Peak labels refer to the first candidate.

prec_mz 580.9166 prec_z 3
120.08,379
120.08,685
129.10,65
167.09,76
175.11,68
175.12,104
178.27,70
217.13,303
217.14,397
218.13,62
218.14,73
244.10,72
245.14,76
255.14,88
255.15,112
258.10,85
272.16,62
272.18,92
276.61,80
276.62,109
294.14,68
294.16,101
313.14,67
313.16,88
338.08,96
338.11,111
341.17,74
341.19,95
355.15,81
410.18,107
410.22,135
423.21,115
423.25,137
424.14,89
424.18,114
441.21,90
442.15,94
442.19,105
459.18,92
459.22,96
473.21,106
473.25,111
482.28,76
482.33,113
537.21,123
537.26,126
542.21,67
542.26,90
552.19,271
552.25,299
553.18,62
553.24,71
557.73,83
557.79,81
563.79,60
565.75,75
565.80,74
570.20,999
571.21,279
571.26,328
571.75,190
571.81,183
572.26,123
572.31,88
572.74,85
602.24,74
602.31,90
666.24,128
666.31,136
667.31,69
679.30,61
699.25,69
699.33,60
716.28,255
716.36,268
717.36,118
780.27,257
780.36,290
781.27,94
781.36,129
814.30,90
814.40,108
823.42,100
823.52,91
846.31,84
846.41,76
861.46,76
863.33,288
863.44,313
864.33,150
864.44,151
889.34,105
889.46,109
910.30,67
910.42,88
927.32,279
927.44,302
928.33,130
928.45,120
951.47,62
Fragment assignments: y2 (294.16), y4 (537.26), y5 (666.31), y6 (780.36), y7 (927.44), b2 (258.10), b3 (355.15), b4 (442.19), b5 (570.20), b6 (667.31), b7 (814.40), y1-H2O (129.10), b5-H2O (552.25), a5 (542.26), Imm-F (120.08), b5 13C (571.21), y6 13C (781.27), y7 13C (928.33)
First choice: C(+57.02)PPSQPFFNEDQM(+15.99)K
Probability correct: 99%
Formula: C75H109N19O25S2 | Mass error: -0.2 ppm | Bonds covered: 10 of 13 | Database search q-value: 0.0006 | Precursor neutral mass: 1739.728 Da | Stretches of unproven order: C1-P2, D11-Q12, M13-K14

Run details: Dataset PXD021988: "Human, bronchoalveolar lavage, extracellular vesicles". Species of origin: Homo sapiens. Conditions of this sample: material: bronchoalveolar lavage fluid; extract: large extracellular vesicles; clinical group: lung cancer. The sample was digested using trypsin. Source instrument: Orbitrap Fusion Lumos. Fragments were measured at unit resolution, so match them within 0.5 m/z.